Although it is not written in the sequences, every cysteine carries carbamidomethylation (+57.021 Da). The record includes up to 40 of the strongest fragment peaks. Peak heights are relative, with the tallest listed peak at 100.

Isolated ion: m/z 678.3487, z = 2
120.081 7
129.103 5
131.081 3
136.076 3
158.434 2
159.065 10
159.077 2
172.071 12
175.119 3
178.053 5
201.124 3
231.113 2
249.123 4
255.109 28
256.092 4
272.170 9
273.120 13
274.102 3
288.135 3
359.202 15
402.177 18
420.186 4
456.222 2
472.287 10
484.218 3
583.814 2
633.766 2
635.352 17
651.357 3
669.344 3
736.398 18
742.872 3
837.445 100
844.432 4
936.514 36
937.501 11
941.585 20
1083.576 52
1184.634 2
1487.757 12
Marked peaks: y1 at 175.119, y2 at 272.170, y3 at 359.202, y4 at 472.287, y5 at 635.352, y6 at 736.398, y7 at 837.445, y8 at 936.514, y9 at 1083.576, y10 at 1184.634, b2 at 172.071, b3 at 273.120, b4 at 420.186, y10-18^2 at 583.814, b3-18 at 255.109, b3-17 at 256.092, b4-18 at 402.177, precursor-18^2 at 669.344, int. GT-28 at 131.081, int. GT at 159.077, int. VT at 201.124, int. TF-18 at 231.113, int. TF at 249.123, Imm-F at 120.081, Imm-Y at 136.076
Sequence: NGTFVTTYLSPR
Match confidence: 99%
Modified residues: none | Theoretical neutral mass: 1354.6881 Da | Error: -3.9 ppm | Backbone bonds with an ion: 10 of 11 | From protein: Phosphatidylserine decarboxylase proenzyme (psd, P0A8K3) | Protein positions: 130-141 | Species: Escherichia coli | Residues whose order the peaks leave open: N1-G2

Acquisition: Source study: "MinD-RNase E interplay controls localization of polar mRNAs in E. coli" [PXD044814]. Sample origin: Escherichia coli. The sample: strain: chi1488 (minicell-producing); material: minicells (cell poles); extract: anti-GFP pull-down of MS2-GFP-bound RNA, on-bead tryptic digest. Digested with trypsin. The instrument in this experiment was Q Exactive Plus. Multiply charged fragments may be listed at their singly charged m/z, since the data were charge-deconvoluted.